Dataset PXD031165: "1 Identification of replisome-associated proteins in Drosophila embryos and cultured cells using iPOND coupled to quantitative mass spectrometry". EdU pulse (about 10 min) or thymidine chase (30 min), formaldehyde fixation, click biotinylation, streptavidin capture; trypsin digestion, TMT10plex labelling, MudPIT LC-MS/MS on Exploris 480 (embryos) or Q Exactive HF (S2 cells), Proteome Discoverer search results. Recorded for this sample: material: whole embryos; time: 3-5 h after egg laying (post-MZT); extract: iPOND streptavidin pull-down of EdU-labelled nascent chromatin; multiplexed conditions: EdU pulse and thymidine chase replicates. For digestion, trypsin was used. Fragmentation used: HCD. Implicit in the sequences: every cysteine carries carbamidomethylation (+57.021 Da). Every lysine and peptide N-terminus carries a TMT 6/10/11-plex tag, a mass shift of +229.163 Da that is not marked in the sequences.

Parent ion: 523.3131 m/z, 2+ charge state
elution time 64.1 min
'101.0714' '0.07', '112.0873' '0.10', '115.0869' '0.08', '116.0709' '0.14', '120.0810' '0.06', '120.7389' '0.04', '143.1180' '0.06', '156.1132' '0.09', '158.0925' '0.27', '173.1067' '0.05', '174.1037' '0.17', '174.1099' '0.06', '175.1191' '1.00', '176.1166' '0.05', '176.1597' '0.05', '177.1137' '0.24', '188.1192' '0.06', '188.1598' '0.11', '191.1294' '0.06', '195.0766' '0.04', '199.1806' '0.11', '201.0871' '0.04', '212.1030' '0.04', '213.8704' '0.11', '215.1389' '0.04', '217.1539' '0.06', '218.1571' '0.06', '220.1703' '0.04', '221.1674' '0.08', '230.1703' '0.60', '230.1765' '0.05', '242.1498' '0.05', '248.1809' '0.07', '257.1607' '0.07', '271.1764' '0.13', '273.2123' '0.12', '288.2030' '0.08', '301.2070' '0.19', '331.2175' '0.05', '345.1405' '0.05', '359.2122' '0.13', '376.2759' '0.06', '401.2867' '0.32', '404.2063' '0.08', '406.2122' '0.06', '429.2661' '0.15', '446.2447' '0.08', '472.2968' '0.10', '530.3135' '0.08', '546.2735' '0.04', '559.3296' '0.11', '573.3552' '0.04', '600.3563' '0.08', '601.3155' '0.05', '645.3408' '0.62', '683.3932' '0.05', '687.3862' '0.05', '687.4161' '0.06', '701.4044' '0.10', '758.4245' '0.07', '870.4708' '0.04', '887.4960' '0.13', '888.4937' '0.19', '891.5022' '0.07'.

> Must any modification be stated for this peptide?
No modifications to list.

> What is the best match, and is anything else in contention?
- AQTDLLR (98%)

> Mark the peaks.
{"101.07": "imm. Q", "112.09": "imm. R-NH3", "158.09": "y1-NH3", "175.12": "y1", "230.17": "whole tag", "271.18": "y2-NH3", "273.21": "a1", "288.20": "y2", "301.21": "b1", "345.14": "internal QTD", "401.29": "y3", "429.27": "b2", "530.31": "b3", "645.34": "b4", "758.42": "b5"}